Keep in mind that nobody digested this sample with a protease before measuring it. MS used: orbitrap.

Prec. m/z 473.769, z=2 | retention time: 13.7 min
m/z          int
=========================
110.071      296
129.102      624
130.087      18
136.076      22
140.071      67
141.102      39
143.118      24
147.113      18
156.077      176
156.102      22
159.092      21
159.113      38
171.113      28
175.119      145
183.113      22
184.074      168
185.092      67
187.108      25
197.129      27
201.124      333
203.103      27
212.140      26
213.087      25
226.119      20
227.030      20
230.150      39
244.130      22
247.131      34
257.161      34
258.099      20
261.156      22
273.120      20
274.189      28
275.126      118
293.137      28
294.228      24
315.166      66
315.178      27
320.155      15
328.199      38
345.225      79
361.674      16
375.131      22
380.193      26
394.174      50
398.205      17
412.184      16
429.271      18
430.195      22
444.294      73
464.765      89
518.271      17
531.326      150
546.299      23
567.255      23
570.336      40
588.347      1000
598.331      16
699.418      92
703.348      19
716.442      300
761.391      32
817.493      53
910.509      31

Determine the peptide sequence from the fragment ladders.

Precursor m/z = 473.769, charge = 2+, neutral mass = 945.523 Da.

y ladder, read from the C-terminal end, beginning with water plus a proton (19.018):
y1 175.119: +156.101 = R
y2 274.189: +99.070 = V
y3 345.225: +71.036 = A
y4 444.294: +99.069 = V
y5 531.326: +87.032 = S
y6 588.347: +57.021 = G
y7 716.442: +128.095 = K
y8 817.493: +101.051 = T
Spacing between the final y ion and MH+: 129.04 = E

The assignment is ETKGSVAVR, and calculation gives its mass as 945.524 Da.

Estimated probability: 99%
Ion assignments:
int. VA-CO: 143.12
int. SV-CO: 159.11
int. VA: 171.11
y1: 175.12
int. SV: 187.11
a2: 203.10
int. TK-H2O: 212.14
b2-H2O: 213.09
int. GSV-H2O: 226.12
int. TK: 230.15
int. GSV: 244.13
y2-NH3: 257.16
y2: 274.19
int. GSVA: 315.17
y3-NH3: 328.20
y3: 345.23
b4-H2O: 398.21
y4: 444.29
prec-H2O++: 464.77
y5: 531.33
y6-H2O: 570.34
y6: 588.35
y7-NH3: 699.42
y7: 716.44
y8: 817.49